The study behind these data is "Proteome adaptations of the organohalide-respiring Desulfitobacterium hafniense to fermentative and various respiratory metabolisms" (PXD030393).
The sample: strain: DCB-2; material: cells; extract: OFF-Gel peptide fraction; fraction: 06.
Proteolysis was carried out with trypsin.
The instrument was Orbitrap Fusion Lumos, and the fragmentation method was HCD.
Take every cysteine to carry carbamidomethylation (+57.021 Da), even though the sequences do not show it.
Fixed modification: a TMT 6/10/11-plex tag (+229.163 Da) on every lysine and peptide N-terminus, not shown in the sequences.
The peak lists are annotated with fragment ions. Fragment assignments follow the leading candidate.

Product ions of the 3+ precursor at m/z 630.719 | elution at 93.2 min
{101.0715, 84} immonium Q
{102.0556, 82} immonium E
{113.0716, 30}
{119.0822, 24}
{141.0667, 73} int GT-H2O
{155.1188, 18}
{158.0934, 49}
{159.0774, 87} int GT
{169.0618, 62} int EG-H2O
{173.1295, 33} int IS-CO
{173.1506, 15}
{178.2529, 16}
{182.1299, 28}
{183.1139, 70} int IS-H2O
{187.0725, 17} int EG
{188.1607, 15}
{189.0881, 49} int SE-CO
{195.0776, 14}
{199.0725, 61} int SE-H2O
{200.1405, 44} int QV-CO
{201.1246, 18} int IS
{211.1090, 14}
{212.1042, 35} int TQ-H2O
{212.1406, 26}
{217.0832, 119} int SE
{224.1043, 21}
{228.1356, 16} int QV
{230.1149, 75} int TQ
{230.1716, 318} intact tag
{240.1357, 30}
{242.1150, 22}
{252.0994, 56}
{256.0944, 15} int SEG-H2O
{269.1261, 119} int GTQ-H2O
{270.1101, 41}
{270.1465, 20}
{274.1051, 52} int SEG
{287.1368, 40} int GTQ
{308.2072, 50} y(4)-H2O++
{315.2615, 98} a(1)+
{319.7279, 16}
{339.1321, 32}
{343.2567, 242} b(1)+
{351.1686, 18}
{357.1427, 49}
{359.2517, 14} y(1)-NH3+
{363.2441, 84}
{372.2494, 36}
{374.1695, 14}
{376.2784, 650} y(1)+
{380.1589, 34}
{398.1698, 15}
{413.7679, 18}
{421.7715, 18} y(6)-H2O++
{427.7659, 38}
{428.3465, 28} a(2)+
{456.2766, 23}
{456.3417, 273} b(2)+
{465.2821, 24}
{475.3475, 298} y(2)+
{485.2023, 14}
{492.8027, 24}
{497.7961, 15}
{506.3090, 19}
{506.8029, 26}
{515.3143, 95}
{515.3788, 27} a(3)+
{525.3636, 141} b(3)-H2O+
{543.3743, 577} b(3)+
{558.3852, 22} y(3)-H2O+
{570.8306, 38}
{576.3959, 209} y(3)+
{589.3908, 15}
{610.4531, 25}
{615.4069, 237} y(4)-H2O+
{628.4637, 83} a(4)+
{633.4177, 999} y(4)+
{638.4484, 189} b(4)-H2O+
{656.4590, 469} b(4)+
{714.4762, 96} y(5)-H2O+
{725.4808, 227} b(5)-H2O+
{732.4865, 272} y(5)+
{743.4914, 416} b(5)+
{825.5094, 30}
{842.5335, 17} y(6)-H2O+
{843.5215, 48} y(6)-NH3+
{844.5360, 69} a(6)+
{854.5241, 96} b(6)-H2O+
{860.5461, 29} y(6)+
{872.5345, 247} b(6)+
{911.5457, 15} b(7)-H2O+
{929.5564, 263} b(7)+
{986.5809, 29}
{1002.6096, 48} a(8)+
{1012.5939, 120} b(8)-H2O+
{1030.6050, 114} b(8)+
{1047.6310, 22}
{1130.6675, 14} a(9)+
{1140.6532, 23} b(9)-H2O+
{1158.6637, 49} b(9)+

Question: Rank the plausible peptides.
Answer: IISISEGTQVGTVK
Probability correct: 99%

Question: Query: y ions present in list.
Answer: y1, y2, y3, y4, y5 and y6.

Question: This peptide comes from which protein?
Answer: PRC-barrel domain-containing protein (Dhaf_3061, B8G023), residues 12 to 25.

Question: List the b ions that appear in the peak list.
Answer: b1, b2, b3, b4, b5, b6, b7, b8 and b9.